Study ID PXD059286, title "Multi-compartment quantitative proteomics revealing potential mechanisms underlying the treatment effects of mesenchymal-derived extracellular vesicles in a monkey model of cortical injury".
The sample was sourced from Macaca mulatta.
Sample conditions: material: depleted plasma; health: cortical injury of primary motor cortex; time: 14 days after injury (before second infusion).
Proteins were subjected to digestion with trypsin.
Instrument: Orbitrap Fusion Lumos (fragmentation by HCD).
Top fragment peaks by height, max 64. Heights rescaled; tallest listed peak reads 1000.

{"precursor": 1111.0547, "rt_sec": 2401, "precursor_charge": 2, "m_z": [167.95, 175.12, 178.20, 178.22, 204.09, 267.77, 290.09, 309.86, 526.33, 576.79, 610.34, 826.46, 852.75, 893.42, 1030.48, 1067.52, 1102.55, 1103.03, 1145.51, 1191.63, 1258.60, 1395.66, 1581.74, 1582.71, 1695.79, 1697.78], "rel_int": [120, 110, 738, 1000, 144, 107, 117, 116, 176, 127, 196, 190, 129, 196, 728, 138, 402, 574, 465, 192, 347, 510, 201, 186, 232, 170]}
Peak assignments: y1 +R 175.12; y7 893.42; y8 +H 1030.48; y9 +D 1145.51; y10 +I 1258.60; y11 +H 1395.66; y12 +W 1581.74; y13 +N 1695.79; b5 526.33; b7 +NW 826.46; b10 +HID 1191.63; parent-NH3^2 1102.55
Peptide matches:
- KALNVNWHIDHNNAYQQR: strong
Mods: none; Chemical formula: C97H145N33O28; Monoisotopic mass: 2220.0937 Da; Share of listed intensity explained: 49%; Backbone bonds with an ion: 8 of 17; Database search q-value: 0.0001; Precursor neutral mass: 2220.095 Da; Residues whose order the peaks leave open: K1-V5, N12-Q17